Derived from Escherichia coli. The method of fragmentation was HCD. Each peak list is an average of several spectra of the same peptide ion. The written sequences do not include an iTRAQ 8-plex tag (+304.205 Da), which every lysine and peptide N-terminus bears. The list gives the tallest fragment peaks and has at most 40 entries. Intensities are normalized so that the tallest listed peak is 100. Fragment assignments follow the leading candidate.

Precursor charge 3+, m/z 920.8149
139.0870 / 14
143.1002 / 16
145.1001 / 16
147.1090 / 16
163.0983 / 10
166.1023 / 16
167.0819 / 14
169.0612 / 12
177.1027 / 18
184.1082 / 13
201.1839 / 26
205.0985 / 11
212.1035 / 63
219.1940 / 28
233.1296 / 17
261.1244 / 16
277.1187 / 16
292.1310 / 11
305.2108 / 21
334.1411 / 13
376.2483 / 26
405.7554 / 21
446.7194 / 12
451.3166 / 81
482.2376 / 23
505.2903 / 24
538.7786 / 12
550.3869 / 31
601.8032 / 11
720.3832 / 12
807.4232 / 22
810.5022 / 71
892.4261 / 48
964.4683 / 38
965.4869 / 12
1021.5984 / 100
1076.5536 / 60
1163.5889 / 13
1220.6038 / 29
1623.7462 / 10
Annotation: 177.1027 [internal GF-CO], 184.1082 [internal PN-CO], 205.0985 [internal GF], 212.1035 [internal PN], 233.1296 [internal PY-CO], 261.1244 [internal PY], 277.1187 [internal FE], 292.1310 [internal SGF], 305.2108 [tag ion], 334.1411 [internal GFE], 376.2483 [b1], 405.7554 [y4 2+], 451.3166 [y1], 505.2903 [b2], 550.3869 [y2], 720.3832 [b5], 810.5022 [y4], 892.4261 [b7], 1021.5984 [y6], 1076.5536 [b9], 1163.5889 [b10], 1220.6038 [b11]
Shortlist:
#1 AEGGTGDAISGFEGSVPNPYVK: confident
PTMs: only the fixed ones; Molecular formula: C108[13C]14H190N30[15N]2O40; Explained intensity: 70%; Protein: 6-phospho-beta-glucosidase BglA (bglA, Q46829)